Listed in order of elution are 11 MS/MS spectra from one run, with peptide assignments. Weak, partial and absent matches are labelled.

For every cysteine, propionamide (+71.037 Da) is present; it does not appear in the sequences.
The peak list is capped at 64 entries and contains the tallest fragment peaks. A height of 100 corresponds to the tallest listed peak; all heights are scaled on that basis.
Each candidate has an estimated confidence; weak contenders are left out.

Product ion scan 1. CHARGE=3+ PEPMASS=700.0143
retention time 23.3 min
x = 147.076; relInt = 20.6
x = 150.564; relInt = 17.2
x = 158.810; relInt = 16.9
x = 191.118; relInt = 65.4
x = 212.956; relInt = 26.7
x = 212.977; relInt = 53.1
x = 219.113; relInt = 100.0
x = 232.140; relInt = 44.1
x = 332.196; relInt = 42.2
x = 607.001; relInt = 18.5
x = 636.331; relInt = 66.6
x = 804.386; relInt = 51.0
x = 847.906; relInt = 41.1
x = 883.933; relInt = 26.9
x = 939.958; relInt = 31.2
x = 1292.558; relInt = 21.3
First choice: AFLASPEHM[Oxidation]NRPINGNGKQ selected as M+1
P(correct): 0.85
Next best: anything else (prob. 0.15)
Molecular formula: C89H141N29O28S; Bonds covered: 5 of 18; From protein: Glutathione S-transferase P (GSTP1, P28801); Organism: Bos taurus
Explained peaks:
147.076,y1
191.118,a2
219.113,b2
332.196,b3
804.386,y14 2+
847.906,y15 2+
939.958,y17 2+

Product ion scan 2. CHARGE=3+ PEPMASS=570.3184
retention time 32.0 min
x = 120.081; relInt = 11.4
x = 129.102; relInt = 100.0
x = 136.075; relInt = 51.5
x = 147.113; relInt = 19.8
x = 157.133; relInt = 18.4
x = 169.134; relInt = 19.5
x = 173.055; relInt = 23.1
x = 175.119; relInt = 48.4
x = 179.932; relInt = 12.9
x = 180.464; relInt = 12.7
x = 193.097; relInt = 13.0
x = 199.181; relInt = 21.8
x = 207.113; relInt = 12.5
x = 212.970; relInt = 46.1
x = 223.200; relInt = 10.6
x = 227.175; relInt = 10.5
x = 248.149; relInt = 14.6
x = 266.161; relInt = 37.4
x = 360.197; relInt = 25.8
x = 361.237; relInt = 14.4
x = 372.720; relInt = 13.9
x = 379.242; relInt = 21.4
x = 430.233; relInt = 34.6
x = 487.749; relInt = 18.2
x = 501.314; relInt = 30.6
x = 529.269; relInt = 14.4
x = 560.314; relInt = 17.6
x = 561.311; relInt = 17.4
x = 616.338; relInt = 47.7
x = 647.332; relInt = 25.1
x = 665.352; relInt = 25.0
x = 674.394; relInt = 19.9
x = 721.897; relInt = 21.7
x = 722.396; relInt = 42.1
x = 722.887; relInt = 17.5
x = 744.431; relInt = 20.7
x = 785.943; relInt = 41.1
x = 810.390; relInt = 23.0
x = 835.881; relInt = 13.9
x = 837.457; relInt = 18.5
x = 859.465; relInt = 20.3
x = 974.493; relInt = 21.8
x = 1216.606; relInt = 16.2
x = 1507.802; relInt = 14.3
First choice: HKIIELDDKDQVVR selected as M+1
P(correct): 0.99
Molecular formula: C74H126N22O24; Bonds covered: 10 of 13; From protein: gamma-butyrobetaine dioxygenase (BBOX1, F1N4U6); Organism: Bos taurus
Explained peaks:
175.119,y1
199.181,int. II-CO
227.175,int. II
248.149,b2-H2O
266.161,b2
361.237,b3-H2O
372.720,y6 2+
379.242,b3
430.233,y7 2+
487.749,y8 2+
501.314,y4
616.338,y5
665.352,y11 2+
721.897,y12 2+
722.396,y12 2+ isotope
744.431,y6
785.943,y13 2+
859.465,y7
974.493,y8
1216.606,y10

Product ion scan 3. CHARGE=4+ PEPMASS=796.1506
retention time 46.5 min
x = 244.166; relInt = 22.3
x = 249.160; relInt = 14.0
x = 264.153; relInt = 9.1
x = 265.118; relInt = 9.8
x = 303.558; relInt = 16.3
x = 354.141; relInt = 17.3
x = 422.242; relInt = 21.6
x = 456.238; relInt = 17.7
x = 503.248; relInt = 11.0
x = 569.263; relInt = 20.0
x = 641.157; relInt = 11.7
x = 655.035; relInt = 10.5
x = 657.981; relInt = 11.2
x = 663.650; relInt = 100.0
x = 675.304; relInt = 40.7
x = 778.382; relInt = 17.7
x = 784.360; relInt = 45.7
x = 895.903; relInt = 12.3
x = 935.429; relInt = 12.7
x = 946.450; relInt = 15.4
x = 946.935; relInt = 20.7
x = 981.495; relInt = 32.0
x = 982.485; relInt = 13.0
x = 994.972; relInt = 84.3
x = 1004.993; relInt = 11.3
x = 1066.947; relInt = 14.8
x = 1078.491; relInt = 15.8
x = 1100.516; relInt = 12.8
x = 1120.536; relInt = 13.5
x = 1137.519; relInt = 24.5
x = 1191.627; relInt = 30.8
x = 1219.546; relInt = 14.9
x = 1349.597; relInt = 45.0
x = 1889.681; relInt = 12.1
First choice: GSKGEGTGPPLPLPPVQPGGEGSGDGGAGDRPGPK selected as M+2
P(correct): 0.60
Next best: anything else (prob. 0.40)
Explained peaks:
244.166,y2
422.242,int. PPVQ
456.238,y10 2+
663.650,y22 3+
784.360,y18 2+
946.450,y21 2+
981.495,b11
994.972,y22 2+
1191.627,b13

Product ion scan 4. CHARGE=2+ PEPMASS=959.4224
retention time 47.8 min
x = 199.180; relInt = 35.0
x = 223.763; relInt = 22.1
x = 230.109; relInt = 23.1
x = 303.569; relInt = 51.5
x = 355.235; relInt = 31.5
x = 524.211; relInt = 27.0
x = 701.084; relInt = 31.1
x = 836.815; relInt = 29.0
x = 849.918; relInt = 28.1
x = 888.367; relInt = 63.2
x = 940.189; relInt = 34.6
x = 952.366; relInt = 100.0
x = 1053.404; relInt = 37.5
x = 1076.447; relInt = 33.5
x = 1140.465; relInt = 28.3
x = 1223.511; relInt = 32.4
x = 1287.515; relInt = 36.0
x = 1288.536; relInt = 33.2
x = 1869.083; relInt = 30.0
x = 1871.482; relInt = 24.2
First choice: LLQTCFSTPTDDSM[Oxidation]DR selected as M+1
P(correct): 0.90
Molecular formula: C78H125N21O31S2; Bonds covered: 6 of 15; From protein: Hsp70-binding protein 1 (HSPBP1, Q2KJ77); Organism: Bos taurus
Explained peaks:
199.180,a2
355.235,b3
524.211,y4
888.367,y8-CH4SO
952.366,y8
1053.404,y9
1076.447,y10-CH4SO
1140.465,y10
1223.511,y11-CH4SO
1287.515,y11

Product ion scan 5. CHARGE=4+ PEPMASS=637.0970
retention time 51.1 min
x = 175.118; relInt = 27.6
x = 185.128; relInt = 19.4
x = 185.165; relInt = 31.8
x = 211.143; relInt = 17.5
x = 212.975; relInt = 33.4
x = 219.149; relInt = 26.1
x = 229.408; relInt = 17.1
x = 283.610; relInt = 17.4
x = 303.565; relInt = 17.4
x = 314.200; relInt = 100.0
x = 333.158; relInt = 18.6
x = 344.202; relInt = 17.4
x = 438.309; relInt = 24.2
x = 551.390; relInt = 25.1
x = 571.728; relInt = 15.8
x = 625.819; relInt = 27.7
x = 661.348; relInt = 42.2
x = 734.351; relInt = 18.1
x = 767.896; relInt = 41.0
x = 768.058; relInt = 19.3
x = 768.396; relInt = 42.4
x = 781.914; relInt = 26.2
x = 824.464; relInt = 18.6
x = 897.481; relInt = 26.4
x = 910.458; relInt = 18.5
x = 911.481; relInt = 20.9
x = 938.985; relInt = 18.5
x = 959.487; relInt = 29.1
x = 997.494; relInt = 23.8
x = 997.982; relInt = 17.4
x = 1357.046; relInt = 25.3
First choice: KPLVLCGDLNVAHEEIDLRNPK selected as M+1
P(correct): 0.90
Molecular formula: C111H186N32O34S; Bonds covered: 8 of 21; From protein: DNA repair nuclease/redox regulator APEX1 (APEX1, P23196); Organism: Bos taurus
Explained peaks:
211.143,b4-NH3 2+
314.200,y5 2+
438.309,b4
551.390,b5
625.819,y10 2+
661.348,y11 2+
767.896,y13 2+
768.396,y13 2+ isotope
897.481,b8
910.458,y16 2+
959.487,b17 2+
997.494,y17 2+

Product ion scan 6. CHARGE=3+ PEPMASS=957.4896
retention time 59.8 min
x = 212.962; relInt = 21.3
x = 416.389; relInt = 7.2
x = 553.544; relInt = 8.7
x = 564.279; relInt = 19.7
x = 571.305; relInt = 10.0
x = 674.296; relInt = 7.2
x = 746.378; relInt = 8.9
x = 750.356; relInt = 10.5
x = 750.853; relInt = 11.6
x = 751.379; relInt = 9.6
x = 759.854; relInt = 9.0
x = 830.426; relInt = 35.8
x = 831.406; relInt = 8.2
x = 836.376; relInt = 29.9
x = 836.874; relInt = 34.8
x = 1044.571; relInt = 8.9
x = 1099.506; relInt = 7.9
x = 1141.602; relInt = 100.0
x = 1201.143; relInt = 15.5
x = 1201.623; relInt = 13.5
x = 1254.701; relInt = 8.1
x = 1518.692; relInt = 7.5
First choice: VATPVDWKN[Deamidated]GDSVM[Oxidation]VLPTIPEEEAKK
P(correct): 0.40
Next best: VATPVDWKNGDSVM[Oxidation]VLPTIPEEEAKK selected as M+1 (prob. 0.15); anything else (prob. 0.45)
Deamidation and a 13C precursor both add about 1 Da.
Explained peaks (top candidate):
571.305,y10 2+
750.356,b14-H2O 2+
750.853,b14-H2O 2+ isotope
751.379,b7-H2O
830.426,y7
1044.571,y9
1141.602,y10
1254.701,y11

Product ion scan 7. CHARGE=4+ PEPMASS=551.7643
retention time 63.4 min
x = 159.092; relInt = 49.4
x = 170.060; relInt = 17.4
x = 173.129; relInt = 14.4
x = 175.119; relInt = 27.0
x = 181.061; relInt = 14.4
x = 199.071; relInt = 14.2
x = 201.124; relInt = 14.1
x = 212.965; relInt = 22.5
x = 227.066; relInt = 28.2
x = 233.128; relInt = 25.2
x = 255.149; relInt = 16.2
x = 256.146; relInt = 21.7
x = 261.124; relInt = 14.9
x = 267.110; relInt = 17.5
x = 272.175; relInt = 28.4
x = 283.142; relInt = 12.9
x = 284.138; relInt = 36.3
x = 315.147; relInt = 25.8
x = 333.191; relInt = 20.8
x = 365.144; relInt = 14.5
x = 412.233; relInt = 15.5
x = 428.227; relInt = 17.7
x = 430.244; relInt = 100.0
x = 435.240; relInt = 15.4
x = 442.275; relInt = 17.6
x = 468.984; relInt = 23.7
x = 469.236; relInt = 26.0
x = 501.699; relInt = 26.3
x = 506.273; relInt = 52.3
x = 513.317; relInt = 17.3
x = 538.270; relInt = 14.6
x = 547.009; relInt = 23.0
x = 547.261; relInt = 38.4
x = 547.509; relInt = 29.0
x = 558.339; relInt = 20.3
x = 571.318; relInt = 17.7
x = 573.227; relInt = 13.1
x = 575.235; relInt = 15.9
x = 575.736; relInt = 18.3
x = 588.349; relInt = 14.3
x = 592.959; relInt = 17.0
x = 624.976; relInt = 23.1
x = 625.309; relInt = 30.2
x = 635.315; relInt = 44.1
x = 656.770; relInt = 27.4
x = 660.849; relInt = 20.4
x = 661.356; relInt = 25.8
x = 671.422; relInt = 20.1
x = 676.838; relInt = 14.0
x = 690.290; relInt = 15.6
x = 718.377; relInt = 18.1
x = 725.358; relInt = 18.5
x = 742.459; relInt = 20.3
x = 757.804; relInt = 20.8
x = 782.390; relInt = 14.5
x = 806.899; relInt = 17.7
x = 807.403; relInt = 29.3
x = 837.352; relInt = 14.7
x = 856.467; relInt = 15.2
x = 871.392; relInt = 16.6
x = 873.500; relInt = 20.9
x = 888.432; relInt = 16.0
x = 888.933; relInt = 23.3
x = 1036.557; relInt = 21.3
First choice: QDSPYYEHFYMALKPWK selected as M+1
P(correct): 0.99
Molecular formula: C106H143N23O27S; Bonds covered: 11 of 16; From protein: Protein O-glucosyltransferase 3 (POGLUT3, A0ABI0NR43); Organism: Bos taurus
Explained peaks:
159.092,imm W
227.066,b2-NH3
233.128,int. PY-CO
256.146,int. PW-CO
261.124,int. PY
267.110,int. EH
284.138,int. PW
333.191,y2
412.233,y3-H2O
430.244,y3
468.984,y14 4+
469.236,y14 4+ isotope
501.699,b8-H2O 2+
538.270,y12 3+
547.009,p-H2O 4+
547.261,p-NH3 4+
547.509,p-NH3 4+ isotope
558.339,y4
573.227,b5-H2O
575.235,b9-H2O 2+
575.736,b9-H2O 2+ isotope
624.976,y14 3+
625.309,y14 3+ isotope
656.770,b10-H2O 2+
660.849,y10 2+
661.356,y10 2+ isotope
671.422,y5
690.290,int. PYYEH
742.459,y6
757.804,b12-H2O 2+
806.899,y12 2+
807.403,y12 2+ isotope
837.352,int. PYYEHF
856.467,y7-NH3
873.500,y7
888.432,y13 2+
888.933,y13 2+ isotope
1036.557,y8

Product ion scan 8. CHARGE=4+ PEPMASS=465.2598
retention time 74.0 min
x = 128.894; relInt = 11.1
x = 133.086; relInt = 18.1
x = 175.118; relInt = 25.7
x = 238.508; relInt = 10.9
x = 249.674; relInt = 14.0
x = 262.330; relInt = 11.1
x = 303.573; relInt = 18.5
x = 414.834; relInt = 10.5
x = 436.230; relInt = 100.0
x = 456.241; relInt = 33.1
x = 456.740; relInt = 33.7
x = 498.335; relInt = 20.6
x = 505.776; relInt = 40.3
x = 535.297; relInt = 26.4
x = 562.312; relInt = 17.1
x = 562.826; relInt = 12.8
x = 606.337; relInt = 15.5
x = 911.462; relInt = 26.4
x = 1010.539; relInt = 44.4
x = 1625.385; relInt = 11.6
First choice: VLHRFEEVLQAVFNR selected as M+1
P(correct): 0.99
Molecular formula: C85H133N25O22; Bonds covered: 7 of 14; From protein: Unconventional myosin-Id (MYO1D, Q17R14); Organism: Bos taurus
Explained peaks:
175.118,y1
436.230,y3
456.241,b7 2+
456.740,b7 2+ isotope
505.776,b8 2+
535.297,y4
562.312,b9 2+
606.337,y5
911.462,b7
1010.539,b8

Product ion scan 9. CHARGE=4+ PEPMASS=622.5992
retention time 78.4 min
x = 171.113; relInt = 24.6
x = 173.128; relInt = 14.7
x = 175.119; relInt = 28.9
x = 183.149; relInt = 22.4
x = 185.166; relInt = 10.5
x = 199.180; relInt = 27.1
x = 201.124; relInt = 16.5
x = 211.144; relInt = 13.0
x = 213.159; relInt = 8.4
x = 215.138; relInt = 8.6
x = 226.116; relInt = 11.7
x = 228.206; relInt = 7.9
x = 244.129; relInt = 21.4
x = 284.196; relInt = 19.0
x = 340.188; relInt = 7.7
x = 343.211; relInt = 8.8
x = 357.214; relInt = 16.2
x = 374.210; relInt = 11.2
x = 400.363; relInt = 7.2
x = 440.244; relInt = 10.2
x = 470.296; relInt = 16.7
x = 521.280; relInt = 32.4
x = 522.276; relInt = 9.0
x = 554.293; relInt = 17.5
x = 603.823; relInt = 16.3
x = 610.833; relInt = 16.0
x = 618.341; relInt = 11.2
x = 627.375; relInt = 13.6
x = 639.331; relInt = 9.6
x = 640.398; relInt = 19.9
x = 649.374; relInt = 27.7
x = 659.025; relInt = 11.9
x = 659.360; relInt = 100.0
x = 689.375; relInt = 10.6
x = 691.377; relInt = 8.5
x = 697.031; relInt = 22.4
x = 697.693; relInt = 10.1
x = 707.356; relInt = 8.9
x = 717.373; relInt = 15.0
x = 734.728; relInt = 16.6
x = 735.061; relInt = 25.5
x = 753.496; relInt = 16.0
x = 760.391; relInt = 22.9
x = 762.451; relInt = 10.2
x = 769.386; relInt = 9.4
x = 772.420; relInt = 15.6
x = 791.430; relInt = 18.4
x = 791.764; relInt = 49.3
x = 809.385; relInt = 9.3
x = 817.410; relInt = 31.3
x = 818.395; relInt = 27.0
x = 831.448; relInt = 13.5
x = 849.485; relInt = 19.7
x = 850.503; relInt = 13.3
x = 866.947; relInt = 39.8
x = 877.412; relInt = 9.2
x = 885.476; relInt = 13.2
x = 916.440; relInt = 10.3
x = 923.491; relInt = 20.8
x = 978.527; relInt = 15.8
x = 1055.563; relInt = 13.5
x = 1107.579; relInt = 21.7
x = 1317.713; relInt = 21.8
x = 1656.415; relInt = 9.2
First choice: LGIIDKIVNSDPIEESIKFAQR selected as M+2
P(correct): 0.99
Molecular formula: C111H185N29O35; Bonds covered: 18 of 21; From protein: Peroxisomal bifunctional enzyme (EHHADH, A0AAA9SND8); Organism: Bos taurus
Explained peaks:
171.113,b2
173.128,int. SI-CO
175.119,y1
183.149,int. PI-CO
185.166,int. IV-CO
201.124,int. SI
211.144,int. PI
213.159,int. IV
244.129,int. DK
284.196,b3
340.188,int. PIE
357.214,int. IDK
374.210,y3
470.296,int. IIDK
521.280,y4
554.293,y9 2+
610.833,y10 2+
640.398,b6
649.374,y5
659.360,y11 2+
697.031,y18 3+
734.728,y19 3+
735.061,y19 3+ isotope
753.496,b7
760.391,y13 2+
762.451,y6
772.420,y20 3+
791.430,y21 3+
791.764,y21 3+ isotope
817.410,y14 2+
849.485,y7
866.947,y15 2+
923.491,y16 2+
978.527,y8
1107.579,y9
1317.713,y11

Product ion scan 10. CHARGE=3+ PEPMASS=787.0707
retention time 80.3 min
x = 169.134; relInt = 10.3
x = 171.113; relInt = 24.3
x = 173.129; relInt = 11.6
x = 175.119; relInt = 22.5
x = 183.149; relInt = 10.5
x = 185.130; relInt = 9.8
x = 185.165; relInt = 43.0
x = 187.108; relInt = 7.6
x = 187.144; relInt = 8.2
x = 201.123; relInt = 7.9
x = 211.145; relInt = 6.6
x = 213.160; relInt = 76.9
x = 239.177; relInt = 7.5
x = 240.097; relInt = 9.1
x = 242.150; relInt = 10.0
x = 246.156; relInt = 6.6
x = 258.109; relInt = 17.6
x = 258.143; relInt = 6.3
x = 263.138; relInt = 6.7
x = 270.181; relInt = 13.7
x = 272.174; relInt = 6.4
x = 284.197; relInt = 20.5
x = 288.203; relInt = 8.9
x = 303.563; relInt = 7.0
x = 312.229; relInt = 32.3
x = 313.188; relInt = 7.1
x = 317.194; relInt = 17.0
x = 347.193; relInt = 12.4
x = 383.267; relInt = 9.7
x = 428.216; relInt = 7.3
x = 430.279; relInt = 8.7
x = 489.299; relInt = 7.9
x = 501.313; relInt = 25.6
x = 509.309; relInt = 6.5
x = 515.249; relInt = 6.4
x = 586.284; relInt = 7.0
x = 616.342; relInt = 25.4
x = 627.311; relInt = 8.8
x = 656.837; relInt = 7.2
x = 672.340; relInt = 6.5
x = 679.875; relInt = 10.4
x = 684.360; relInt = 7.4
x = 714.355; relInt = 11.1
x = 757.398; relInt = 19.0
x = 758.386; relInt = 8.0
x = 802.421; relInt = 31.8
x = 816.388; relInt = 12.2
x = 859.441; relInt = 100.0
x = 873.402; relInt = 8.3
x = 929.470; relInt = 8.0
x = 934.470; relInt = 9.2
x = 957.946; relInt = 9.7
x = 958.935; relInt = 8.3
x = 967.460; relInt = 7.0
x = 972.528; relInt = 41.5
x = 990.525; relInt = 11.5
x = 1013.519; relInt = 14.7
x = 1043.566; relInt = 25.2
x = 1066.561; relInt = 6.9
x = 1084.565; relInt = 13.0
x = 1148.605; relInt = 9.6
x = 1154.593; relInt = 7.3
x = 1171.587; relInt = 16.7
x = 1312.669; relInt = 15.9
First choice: VALMDAASGLQEQALGWDALAAR selected as M+2
P(correct): 0.98
Molecular formula: C102H165N29O33S; Bonds covered: 15 of 22; From protein: Multimerin-2 (MMRN2, E1BJW3); Organism: Bos taurus
Explained peaks:
171.113,b2
175.119,y1
242.150,int. ALG
246.156,y2
258.109,int. DAA
258.143,int. SGL
284.197,b3
313.188,int. QAL
317.194,y3
428.216,int. GLQE
430.279,y4
501.313,y5
616.342,y6
672.340,b7
802.421,y7
816.388,b9
859.441,y8
929.470,b10
972.528,y9
1043.566,y10
1154.593,y11-NH3

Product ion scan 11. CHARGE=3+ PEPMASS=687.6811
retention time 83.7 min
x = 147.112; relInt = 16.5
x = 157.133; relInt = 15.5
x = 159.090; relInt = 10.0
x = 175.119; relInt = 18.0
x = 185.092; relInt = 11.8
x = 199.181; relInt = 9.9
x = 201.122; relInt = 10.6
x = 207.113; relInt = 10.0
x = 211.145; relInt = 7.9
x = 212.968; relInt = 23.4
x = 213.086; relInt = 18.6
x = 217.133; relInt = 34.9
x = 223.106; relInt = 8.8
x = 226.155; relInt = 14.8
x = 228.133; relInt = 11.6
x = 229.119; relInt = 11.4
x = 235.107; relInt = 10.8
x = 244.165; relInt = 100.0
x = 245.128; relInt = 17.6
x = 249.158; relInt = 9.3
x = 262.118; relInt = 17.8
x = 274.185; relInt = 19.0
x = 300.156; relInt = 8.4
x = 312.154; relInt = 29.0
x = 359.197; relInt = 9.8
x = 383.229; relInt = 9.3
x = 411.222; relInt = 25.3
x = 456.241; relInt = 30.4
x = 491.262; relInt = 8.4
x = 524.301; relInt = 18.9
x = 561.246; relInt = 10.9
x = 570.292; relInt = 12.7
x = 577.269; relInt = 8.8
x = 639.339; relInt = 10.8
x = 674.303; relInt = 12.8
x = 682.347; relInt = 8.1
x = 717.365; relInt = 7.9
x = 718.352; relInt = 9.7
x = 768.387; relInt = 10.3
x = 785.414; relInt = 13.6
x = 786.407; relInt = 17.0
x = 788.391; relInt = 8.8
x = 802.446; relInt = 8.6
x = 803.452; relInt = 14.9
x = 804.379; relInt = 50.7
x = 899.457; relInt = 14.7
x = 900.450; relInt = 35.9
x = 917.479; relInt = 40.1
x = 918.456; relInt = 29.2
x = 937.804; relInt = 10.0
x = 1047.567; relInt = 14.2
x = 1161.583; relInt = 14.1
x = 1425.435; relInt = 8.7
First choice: DPVVLN[Deamidated]FNPFISFNPDPK
P(correct): 0.75
Next best: DPVVLNFN[Deamidated]PFISFNPDPK (prob. 0.20)
These differ only in where the modification sits.
From protein: Carnitine O-palmitoyltransferase 2, mitochondrial (CPT2, Q2KJB7); Organism: Bos taurus
Explained peaks (top candidate):
147.112,y1
185.092,a2
201.122,int. IS
207.113,int. SF-CO
213.086,b2
217.133,int. PF-CO
226.155,y2-H2O
229.119,int. LN[Deamidated]
235.107,int. SF
244.165,y2
245.128,int. PF
262.118,int. FN
312.154,b3
359.197,y3
383.229,a4
411.222,b4
456.241,y4
524.301,b5
570.292,y5
639.339,b6
717.365,y6
768.387,b7-H2O
786.407,b7
804.379,y7
899.457,y8-H2O
900.450,b8
917.479,y8
1161.583,y10

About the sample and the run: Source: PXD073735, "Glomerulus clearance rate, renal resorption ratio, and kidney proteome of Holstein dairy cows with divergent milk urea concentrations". organism=Bos taurus. Experimental condition: strain: German Holstein; material: kidney cortex and medulla; medium: total mixed ration, 15% crude protein. Protein digestion was performed with trypsin. The measurements were made on Q Exactive HF.